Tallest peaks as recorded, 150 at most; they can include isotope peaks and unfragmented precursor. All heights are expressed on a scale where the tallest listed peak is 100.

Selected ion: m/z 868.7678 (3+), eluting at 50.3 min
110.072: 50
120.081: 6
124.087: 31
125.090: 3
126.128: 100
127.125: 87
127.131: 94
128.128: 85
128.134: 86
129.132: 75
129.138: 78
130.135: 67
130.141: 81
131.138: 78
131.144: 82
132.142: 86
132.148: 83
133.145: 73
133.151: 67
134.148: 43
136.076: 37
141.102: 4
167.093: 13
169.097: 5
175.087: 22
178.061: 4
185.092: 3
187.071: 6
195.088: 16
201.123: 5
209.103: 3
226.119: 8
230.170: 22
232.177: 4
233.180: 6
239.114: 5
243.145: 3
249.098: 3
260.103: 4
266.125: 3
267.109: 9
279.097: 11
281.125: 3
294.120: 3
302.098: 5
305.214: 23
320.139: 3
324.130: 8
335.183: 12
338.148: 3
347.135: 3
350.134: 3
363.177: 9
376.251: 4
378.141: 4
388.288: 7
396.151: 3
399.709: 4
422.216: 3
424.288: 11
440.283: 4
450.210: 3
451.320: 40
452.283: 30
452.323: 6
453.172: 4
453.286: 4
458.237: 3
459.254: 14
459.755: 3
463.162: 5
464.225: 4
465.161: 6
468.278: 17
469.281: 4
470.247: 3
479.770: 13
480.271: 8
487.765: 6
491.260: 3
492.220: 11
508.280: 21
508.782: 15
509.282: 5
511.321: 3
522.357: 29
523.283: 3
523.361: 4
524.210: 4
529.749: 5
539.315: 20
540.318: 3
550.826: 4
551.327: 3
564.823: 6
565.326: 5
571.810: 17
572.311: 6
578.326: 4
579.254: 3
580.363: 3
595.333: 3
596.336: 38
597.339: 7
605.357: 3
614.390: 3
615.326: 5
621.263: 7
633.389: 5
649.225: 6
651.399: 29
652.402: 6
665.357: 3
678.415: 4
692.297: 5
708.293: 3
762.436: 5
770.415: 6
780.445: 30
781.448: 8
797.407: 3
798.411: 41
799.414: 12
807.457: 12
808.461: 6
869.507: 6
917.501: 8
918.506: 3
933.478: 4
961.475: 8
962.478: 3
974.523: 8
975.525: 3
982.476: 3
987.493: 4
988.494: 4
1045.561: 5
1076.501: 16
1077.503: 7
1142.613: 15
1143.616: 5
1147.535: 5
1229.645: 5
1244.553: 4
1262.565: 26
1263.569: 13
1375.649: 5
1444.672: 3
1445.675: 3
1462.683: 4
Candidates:
- (tmtpro)-FSGW(ox)YDADLSPAGHEEAK(tmtpro), very likely, 90%
Mass error: +1.0 ppm
Intensity explained: 86%
Organism: Homo sapiens
What each peak is: tag reporter = 126.128, tag reporter = 127.131, tag reporter = 127.125, tag reporter = 128.134, tag reporter = 132.142, tag reporter = 128.128, tag reporter = 132.148, tag reporter = 131.144, tag reporter = 130.141, tag reporter = 131.138, tag reporter = 129.138, tag reporter = 129.132, tag reporter = 133.145, tag reporter = 133.151, tag reporter = 130.135, imm(H) = 110.072, tag reporter = 134.148, b4 = 798.411, y1 = 451.320, b3 = 596.336, imm(Y) = 136.076, y4 = 780.445, b1 = 452.283, y3 = 651.399, y2 = 522.357, b8 = 1262.565, tag ion = 305.214, b2 = 539.315, y8++ = 571.810, b6 = 1076.501, int GH = 195.088, y8 = 1142.613, y5++ = 459.254, b8 isotope = 1263.569, int GH-CO = 167.093, b4 isotope = 799.414, a1 = 424.288, int YD = 279.097, int PAGHE = 492.220, int HE = 267.109, int PAGH = 363.177, y6 = 974.523, b5 = 961.475, y5 = 917.501, int GHE = 324.130, y4 isotope = 781.448, int PAG = 226.119, int PAGHEE = 621.263, b3 isotope = 597.339, b6 isotope = 1077.503, a4 = 770.415, y1 isotope = 452.323, y8++ isotope = 572.311, y3 isotope = 652.402, int YDAD = 465.161, y6++ = 487.765, imm(F) = 120.081, int DA = 187.071, y3-H2O = 633.389, y8 isotope = 1143.616, int PA = 169.097, y4-H2O = 762.436, b7 = 1147.535, b9 = 1375.649, int LS = 201.123, int DAD = 302.098, int HE-CO = 239.114, y7 = 1045.561, y9 = 1229.645, y9++ = 615.326, a5 = 933.478, int HEE-H2O = 378.141, b1 isotope = 453.286, int PA-CO = 141.102, int GW(ox) = 260.103, b10 = 1462.683, b8-H2O = 1244.553, b3-H2O = 578.326, y2 isotope = 523.361, int GHEE = 453.172, b10-H2O = 1444.672, y7++ = 523.283, int SGW(ox) = 347.135, y6 isotope = 975.525, b2 isotope = 540.318, int HEE = 396.151, int SP = 185.092, y5++ isotope = 459.755, b5 isotope = 962.478, int HE-H2O = 249.098, int AGH = 266.125, b10-H2O isotope = 1445.675, y5 isotope = 918.506, int YDA = 350.134, a2 = 511.321

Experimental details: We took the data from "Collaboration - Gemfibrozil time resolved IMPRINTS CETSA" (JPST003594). The sample under study is from Homo sapiens. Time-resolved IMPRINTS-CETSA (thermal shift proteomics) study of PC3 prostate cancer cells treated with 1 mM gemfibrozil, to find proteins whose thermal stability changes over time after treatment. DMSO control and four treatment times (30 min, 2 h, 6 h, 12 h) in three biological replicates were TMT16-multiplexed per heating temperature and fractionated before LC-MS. Recorded for this sample: strain: PC3; fraction: 8. The proteins had been digested by trypsin. Spectra were recorded on Q Exactive using HCD fragmentation.